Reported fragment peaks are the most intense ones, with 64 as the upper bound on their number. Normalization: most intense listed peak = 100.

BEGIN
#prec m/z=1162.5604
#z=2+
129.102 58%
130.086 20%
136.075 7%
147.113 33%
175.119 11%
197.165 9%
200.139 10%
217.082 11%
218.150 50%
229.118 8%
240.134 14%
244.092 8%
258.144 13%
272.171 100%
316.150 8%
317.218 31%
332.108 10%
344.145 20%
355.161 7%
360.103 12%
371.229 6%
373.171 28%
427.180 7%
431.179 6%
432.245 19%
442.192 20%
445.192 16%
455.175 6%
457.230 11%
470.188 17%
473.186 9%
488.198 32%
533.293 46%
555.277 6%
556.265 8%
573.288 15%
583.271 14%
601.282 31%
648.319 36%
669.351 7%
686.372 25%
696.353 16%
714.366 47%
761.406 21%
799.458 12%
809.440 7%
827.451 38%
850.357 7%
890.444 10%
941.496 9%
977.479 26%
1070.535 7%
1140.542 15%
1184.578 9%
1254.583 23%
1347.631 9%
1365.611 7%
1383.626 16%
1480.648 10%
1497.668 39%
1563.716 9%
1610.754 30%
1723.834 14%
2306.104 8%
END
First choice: KEDDLLLNENYSEIDTDVAK, probable
Molecular formula: C99H158N24O40; Calculated monoisotopic mass: 2323.1067 Da; Precursor mass error: -0.2 ppm; Intensity explained: 84%; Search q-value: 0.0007; Neutral mass: 2323.106 Da
Peak labels:
  147.113 y1
  218.150 y2
  317.218 y3
  432.245 y4
  533.293 y5
  648.319 y6
  761.406 y7
  890.444 y8
  977.479 y9
  1140.542 y10
  1254.583 y11
  1383.626 y12
  1497.668 y13
  1610.754 y14
  1723.834 y15
  258.144 b2
  373.171 b3
  488.198 b4
  601.282 b5
  714.366 b6
  827.451 b7
  941.496 b8
  1070.535 b9
  1184.578 b10
  1347.631 b11
  1563.716 b13
  129.102 y1-H2O
  130.086 y1-NH3
  200.139 y2-H2O
  1365.611 y12-H2O
  1480.648 y13-NH3
  240.134 b2-H2O
  355.161 b3-H2O
  470.188 b4-H2O
  583.271 b5-H2O
  696.353 b6-H2O
  809.440 b7-H2O
  573.288 a5
  686.372 a6
  799.458 a7
  217.082 internal SE
  229.118 internal DL
  244.092 internal NE
  316.150 internal TDV
  332.108 internal DTD
  344.145 internal DDL
  360.103 internal EDD
  431.179 internal DTDV
  445.192 internal SEID
  457.230 internal DDLL
  473.186 internal EDDL
  136.075 imm(Y)

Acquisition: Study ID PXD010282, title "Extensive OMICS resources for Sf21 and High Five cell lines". The study covers Spodoptera frugiperda and Trichoplusia ni. Sample details: strain: Sf21; material: cells; extract: tryptic peptides, high pH reversed-phase prefractionated; method: MaxQuant Andromeda peak list, HCD FTMS. The digesting enzyme was trypsin. These are deconvoluted peaks, so an ion of higher charge, the precursor included, can appear at its 1+ m/z.